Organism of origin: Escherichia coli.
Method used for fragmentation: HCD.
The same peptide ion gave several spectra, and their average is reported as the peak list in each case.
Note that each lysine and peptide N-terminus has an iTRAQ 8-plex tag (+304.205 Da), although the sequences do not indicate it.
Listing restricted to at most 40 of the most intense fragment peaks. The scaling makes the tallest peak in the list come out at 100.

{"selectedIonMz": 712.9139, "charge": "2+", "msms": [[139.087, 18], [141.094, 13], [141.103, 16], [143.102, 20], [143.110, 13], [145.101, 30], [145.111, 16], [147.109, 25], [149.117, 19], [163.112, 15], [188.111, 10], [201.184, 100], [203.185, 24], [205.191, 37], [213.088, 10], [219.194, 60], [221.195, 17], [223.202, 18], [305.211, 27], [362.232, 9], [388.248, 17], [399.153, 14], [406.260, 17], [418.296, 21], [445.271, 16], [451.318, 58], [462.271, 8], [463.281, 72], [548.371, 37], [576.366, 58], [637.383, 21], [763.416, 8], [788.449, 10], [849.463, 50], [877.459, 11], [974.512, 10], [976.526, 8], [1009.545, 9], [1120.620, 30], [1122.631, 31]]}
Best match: TGIPDADK - 99%
Share of listed intensity explained: 39%; Species: Escherichia coli; Order taken from the database: P4-D5, A6-D7
Peak assignments: 451.318 = y1 | 637.383 = y3 | 849.463 = y5 | 406.260 = b1 | 463.281 = b2 | 576.366 = b3 | 788.449 = b5 | 974.512 = b7 | 445.271 = b2-H2O | 548.371 = a3 | 399.153 = PDAD internal | 305.211 = intact tag